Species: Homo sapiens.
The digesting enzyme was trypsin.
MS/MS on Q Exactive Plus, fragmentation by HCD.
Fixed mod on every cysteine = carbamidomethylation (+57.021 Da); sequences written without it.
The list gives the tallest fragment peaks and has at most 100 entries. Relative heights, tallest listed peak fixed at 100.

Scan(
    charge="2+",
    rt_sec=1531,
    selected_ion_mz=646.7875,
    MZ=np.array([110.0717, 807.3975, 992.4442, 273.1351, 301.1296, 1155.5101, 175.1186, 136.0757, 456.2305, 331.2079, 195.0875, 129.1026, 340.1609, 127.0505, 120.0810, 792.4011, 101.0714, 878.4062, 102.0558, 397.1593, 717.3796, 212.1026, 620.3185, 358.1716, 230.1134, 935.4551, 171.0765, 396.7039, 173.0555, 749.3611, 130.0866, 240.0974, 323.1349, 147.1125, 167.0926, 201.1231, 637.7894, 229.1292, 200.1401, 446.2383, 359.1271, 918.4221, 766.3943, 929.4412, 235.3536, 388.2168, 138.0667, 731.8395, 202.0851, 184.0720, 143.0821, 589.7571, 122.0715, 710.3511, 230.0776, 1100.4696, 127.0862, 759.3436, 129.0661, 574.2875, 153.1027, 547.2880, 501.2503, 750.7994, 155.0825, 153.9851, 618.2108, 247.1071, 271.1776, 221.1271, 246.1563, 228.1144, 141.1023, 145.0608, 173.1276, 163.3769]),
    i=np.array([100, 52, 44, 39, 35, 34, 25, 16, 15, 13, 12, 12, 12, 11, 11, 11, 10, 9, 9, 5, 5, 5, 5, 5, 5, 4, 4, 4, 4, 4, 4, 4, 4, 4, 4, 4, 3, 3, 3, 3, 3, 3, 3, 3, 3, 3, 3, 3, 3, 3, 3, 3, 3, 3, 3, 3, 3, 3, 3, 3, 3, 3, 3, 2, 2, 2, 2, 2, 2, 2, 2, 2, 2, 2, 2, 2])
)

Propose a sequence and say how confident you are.
HYNEEMSNLR (secure, 99%)

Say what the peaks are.
175.12 -> y(1) +R, 620.32 -> y(5), 749.36 -> y(6) +E, 878.41 -> y(7) +E, 992.44 -> y(8) +N, 1155.51 -> y(9) +Y, 301.13 -> b(2) +HY, 271.18 -> y(2)-NH3, 397.16 -> b(3)-H2O, 273.14 -> a(2), 637.79 -> precursor-H2O²⁺, 102.06 -> imm. E, 110.07 -> imm. H, 136.08 -> imm. Y

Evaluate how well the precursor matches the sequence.
Error in ppm: -0.8 (calculated m/z 646.7880).

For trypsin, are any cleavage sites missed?
None were missed.